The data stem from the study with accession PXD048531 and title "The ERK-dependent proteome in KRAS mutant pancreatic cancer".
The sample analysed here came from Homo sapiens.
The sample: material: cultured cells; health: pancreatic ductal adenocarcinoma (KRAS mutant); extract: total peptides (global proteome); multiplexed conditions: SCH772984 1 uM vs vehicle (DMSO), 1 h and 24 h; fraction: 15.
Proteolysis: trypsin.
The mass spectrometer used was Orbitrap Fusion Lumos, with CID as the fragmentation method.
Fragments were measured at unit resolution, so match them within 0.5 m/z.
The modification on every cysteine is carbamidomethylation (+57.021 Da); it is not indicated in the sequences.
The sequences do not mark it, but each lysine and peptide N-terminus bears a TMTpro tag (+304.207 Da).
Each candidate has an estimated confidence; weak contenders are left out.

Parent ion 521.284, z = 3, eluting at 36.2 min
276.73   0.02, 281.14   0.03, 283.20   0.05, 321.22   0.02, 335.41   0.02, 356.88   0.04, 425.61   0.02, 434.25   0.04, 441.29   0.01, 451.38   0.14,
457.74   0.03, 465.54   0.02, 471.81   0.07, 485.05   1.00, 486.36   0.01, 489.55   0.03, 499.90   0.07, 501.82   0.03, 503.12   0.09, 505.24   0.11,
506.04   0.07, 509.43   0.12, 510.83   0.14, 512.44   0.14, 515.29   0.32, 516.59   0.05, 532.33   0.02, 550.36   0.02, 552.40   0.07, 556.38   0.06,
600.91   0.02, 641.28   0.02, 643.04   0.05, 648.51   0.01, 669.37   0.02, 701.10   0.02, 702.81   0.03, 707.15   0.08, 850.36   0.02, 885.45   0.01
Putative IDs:
- TLESDCTK [0.95]
PTMs: only the fixed ones
Share of listed intensity explained: 22%
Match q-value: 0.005
Neutral mass: 1560.830 Da
Explained peaks: y3++ at 356.88, y1-NH3 at 434.25, y1 at 451.38, y5++ at 457.74, p-H2O+++ at 515.29, y2 at 552.40, b7++ at 556.38